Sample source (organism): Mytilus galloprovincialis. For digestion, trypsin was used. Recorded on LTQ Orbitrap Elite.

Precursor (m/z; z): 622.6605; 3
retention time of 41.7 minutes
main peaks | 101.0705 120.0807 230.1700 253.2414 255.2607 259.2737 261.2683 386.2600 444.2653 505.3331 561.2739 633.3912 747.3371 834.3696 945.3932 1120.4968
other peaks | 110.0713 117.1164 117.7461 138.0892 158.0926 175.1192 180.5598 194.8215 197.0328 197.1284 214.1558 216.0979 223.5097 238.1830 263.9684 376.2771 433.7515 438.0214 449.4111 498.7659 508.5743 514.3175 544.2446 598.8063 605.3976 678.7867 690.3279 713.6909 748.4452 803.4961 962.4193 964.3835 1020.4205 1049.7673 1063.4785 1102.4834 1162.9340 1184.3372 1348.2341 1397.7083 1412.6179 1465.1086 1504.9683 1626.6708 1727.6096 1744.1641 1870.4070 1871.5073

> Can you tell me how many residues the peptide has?
Residue count: 15.

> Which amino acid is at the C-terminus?
Arginine, R.

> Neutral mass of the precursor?
1864.960 Da, from (m/z − 1.00728) × 3.

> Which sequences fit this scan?
FK(+229.16)QIGTQSGESNQGR (99%)

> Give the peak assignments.
m/z 101.0705: immonium Q
m/z 120.0807: immonium F
m/z 158.0926: y1-17
m/z 175.1192: y1
m/z 216.0979: internal-QS
m/z 230.1700: tag ion
m/z 444.2653: b6-17^2+
m/z 505.3331: b2
m/z 544.2446: y5-17
m/z 561.2739: y5
m/z 605.3976: a3
m/z 633.3912: b3
m/z 747.3371: y7
m/z 803.4961: b5
m/z 834.3696: y8
m/z 945.3932: y9-17
m/z 962.4193: y9
m/z 1063.4785: y10
m/z 1102.4834: y11-18
m/z 1120.4968: y11

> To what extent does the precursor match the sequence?
+0.1 ppm, based on a calculated m/z of 622.6604.

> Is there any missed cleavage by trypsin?
1, C-terminal to K2.